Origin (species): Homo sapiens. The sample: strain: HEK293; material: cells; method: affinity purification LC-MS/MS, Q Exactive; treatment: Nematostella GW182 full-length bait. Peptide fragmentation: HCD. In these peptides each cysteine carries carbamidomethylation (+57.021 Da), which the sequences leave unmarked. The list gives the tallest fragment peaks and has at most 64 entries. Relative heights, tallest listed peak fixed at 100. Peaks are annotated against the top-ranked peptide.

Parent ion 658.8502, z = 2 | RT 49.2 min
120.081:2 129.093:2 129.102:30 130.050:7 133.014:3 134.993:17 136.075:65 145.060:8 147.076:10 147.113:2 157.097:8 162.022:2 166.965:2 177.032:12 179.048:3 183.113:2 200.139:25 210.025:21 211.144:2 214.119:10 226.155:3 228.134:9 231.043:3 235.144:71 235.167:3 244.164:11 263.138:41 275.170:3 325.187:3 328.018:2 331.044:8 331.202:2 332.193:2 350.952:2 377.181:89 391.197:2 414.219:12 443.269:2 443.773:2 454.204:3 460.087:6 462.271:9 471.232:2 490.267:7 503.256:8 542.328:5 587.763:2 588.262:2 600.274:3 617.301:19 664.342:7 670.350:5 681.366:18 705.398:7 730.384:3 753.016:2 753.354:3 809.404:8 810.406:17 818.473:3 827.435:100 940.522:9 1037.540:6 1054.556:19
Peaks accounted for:
| m/z | ion |
|---|---|
| 147.076 | y1 +Q |
| 275.170 | y2 +K |
| 332.193 | y3 +G |
| 503.256 | y5 +GN |
| 617.301 | y6 +N |
| 730.384 | y7 +I |
| 827.435 | y8 +P |
| 414.219 | y8²⁺ |
| 940.522 | y9 +L |
| 1054.556 | y10 +N |
| 263.138 | b2 +YV |
| 377.181 | b3 +N |
| 490.267 | b4 +L |
| 130.050 | y1-NH3 |
| 600.274 | y6-NH3 |
| 810.406 | y8-NH3 |
| 1037.540 | y10-NH3 |
| 235.144 | a2 |
| 462.271 | a4 |
| 200.139 | internal NL-CO |
| 211.144 | internal LP |
| 214.119 | internal VN |
| 228.134 | internal NL |
| 325.187 | internal NLP |
| 136.075 | imm. Y |
Interpretation: YVNLPINGNGKQ - confident
Elemental formula: C58H93N17O18; Calculated mass: 1315.6884 Da; Precursor mass error: -2.0 ppm; Share of listed intensity explained: 70%; Organism: Homo sapiens; Measured neutral mass: 1315.686 Da; Order not shown by the fragments: Y1-V2, G8-N9